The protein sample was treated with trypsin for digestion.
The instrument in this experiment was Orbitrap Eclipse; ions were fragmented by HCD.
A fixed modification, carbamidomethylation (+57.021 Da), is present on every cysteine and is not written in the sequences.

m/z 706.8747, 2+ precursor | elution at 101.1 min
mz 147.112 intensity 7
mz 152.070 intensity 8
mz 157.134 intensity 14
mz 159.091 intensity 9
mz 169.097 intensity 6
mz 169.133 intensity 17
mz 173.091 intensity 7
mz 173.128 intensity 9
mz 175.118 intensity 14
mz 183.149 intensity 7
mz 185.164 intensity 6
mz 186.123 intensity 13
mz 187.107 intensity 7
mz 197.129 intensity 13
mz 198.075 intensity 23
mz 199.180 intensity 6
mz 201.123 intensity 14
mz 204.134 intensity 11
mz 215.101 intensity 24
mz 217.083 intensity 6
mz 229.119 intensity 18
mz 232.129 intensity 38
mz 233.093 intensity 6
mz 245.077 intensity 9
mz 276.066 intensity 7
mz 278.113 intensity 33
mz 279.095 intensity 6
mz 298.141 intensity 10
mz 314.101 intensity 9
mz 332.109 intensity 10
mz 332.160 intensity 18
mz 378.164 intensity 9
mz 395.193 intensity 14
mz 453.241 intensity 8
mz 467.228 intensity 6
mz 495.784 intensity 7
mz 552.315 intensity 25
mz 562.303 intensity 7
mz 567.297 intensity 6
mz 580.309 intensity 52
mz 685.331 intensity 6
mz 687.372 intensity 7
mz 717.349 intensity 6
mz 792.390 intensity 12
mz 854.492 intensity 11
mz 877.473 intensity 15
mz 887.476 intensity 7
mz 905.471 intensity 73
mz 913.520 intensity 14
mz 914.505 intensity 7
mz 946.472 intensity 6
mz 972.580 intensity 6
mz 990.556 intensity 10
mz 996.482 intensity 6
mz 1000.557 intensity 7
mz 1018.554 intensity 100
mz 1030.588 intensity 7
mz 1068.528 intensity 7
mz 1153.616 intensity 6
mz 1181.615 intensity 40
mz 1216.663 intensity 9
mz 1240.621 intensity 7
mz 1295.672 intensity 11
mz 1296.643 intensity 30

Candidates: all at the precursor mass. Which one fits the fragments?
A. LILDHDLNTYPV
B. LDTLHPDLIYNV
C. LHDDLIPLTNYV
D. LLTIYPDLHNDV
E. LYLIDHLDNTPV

B fits best. Matched b and y ions by option: 1 for A, 10 for B, 3 for C, 1 for D and 1 for E.

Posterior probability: 98%
Peak annotations: 1018.554 is b9 | 905.471 is b8 | 580.309 is b5 | 1181.615 is b10 | 232.129 is y2 | 278.113 is internal YN | 552.315 is a5 | 215.101 is y2-NH3 | 229.119 is b2 | 877.473 is a8 | 395.193 is y3 | 201.123 is a2 | 792.390 is b7 | 1295.672 is b11 | 990.556 is a9 | 378.164 is y3-NH3 | 453.241 is b8^2 | 1000.557 is b9-H2O | 562.303 is b5-H2O | 467.228 is internal DTLH | 217.083 is internal DT